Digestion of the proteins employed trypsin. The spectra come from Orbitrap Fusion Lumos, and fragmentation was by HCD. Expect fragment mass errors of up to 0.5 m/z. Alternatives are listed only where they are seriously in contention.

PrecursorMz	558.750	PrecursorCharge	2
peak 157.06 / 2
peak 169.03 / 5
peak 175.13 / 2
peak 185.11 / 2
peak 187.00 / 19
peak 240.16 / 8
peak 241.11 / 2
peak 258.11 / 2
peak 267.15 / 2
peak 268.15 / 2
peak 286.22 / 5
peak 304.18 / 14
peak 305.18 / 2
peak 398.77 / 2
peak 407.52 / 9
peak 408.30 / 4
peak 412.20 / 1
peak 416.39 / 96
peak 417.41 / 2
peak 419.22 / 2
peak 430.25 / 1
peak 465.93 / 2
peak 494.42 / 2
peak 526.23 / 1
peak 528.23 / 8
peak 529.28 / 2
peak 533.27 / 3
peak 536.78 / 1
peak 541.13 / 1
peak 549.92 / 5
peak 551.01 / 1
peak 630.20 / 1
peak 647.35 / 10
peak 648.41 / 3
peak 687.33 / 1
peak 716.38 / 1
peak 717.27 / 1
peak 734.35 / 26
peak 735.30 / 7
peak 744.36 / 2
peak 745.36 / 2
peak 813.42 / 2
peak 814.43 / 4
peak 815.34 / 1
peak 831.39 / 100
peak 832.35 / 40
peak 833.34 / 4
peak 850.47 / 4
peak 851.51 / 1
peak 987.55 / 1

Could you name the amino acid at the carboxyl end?
Arginine, i.e. R.

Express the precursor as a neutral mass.
A neutral mass of 1115.485 Da follows from (m/z − 1.00728) × 2.

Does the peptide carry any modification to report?
None to report.

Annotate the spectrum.
y(1)-H2O+ 157.06
b(2)-H2O+ 169.03
y(1)+ 175.13
b(2)+ 187.00
a(3)+ 258.11
y(2)+ 304.18
y(7)++ 416.39
y(3)+ 419.22
y(9)++ 494.42
y(4)+ 533.27
parent-H2O++ 549.92
y(5)+ 647.35
y(5)+ iso1 648.41
y(6)+ 734.35
y(6)+ iso1 735.30
y(7)-NH3+ 814.43
y(7)-NH3+ iso1 815.34
y(7)+ 831.39
y(7)+ iso1 832.35

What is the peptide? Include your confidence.
EGVPSNNDER (99%)

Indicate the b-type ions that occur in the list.
b2.

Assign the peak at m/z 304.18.
The identity of the m/z 304.18 peak is y(2)+: the last 2 residues (ER), charge 1+.

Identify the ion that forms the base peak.
Assignment for m/z 831.39: y(7)+, i.e. the last 7 residues (PSNNDER), charge 1+.